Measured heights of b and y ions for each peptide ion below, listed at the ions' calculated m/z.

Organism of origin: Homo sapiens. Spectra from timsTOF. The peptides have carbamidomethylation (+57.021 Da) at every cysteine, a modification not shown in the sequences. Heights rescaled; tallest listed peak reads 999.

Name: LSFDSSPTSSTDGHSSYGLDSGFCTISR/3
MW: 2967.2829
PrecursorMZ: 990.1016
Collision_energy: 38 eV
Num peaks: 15
463.22 442 b4+
521.73 434 y9++
636.31 362 y5+
637.28 507 b6+
927.44 420 y8+
980.43 275 y18++
1042.46 514 y9+
1110.49 311 b11+
1117.98 232 y21++
1155.55 326 y10+
1166.51 999 y22++
1167.00 145 b23++
1225.52 253 b12+
1253.54 514 y24++
1311.06 434 y25++

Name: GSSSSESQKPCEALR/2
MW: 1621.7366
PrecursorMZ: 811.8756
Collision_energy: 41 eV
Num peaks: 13
359.24 310 y3+
622.23 427 b7+
648.31 462 y5+
745.37 999 y6+
750.29 407 b8+
873.46 317 y7+
878.39 344 b9+
975.44 661 b10+
1001.52 179 y8+
1088.55 523 y9+
1217.59 124 y10+
1304.63 124 y11+
1335.55 269 b13+

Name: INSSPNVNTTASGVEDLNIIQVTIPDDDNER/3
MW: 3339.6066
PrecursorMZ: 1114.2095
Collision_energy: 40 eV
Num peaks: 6
499.25 740 b5+
651.30 999 y11++
860.34 259 y7+
999.98 703 y17++
1028.50 419 b10+
1074.47 345 y9+

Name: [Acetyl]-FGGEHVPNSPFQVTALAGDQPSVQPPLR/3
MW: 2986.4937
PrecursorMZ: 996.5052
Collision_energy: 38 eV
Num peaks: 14
482.31 320 y4+
610.37 482 y5+
719.84 184 b13++
770.36 61 b14++
805.88 476 b15++
862.43 367 b16++
893.52 999 y8+
897.94 584 b17++
926.45 686 b18++
983.97 415 b19++
1011.04 75 y19++
1021.58 394 y9+
1048.00 380 b20++
1264.66 394 y12+

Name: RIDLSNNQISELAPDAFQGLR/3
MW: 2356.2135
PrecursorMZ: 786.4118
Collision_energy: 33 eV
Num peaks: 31
385.22 263 b3+
407.21 500 b7++
452.24 458 y8++
471.24 999 b8++
473.28 231 y4+
487.76 321 y9++
498.30 337 b4+
527.79 326 b9++
571.30 731 b10++
585.34 105 b5+
620.35 400 y5+
635.82 562 b11++
652.34 405 y12++
691.39 579 y6+
692.36 599 b12++
699.38 579 b6+
727.88 883 b13++
806.42 242 y7+
813.42 368 b7+
869.44 315 b16++
903.47 846 y8+
941.48 363 b8+
974.51 210 y9+
1035.52 389 b19++
1054.56 105 b9+
1087.59 337 y10+
1141.60 326 b10+
1216.63 379 y11+
1270.64 152 b11+
1303.66 105 y12+
1454.76 174 b13+

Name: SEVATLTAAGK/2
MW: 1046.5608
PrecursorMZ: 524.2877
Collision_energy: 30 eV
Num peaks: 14
204.13 61 y2+
217.08 164 b2+
275.17 166 y3+
316.15 162 b3+
346.21 339 y4+
387.19 97 b4+
447.26 764 y5+
488.24 69 b5+
560.34 336 y6+
661.39 917 y7+
732.43 999 y8+
773.40 147 b8+
831.49 649 y9+
960.54 35 y10+

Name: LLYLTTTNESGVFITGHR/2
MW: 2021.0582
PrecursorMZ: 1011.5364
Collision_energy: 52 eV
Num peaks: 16
227.18 637 b2+
390.24 410 b3+
470.25 979 y4+
503.32 246 b4+
583.33 500 y5+
604.37 198 b5+
705.42 424 b6+
730.40 390 y6+
806.47 513 b7+
886.49 62 y8+
973.52 999 y9+
1049.55 329 b9+
1102.56 226 y10+
1216.61 356 y11+
1317.65 431 y12+
1418.70 513 y13+

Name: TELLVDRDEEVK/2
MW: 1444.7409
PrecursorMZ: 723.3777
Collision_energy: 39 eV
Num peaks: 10
344.18 633 b3+
375.22 999 y3+
457.27 621 b4+
775.39 755 y6+
890.42 788 y7+
942.49 577 b8+
989.49 699 y8+
1071.53 821 b9+
1102.57 599 y9+
1200.57 677 b10+

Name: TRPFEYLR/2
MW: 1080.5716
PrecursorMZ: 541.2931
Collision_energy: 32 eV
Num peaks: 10
258.16 483 b2+
288.20 569 y2+
451.27 192 y3+
502.28 246 b4+
580.31 176 y4+
631.32 557 b5+
727.38 999 y5+
794.38 258 b6+
824.43 684 y6+
907.47 328 b7+

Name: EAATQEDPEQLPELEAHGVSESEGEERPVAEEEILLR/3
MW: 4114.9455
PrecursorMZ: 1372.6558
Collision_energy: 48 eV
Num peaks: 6
272.12 999 b3+
745.30 645 b7+
928.47 645 y16++
1212.54 519 b11+
1339.67 911 y24++
1686.33 809 y30++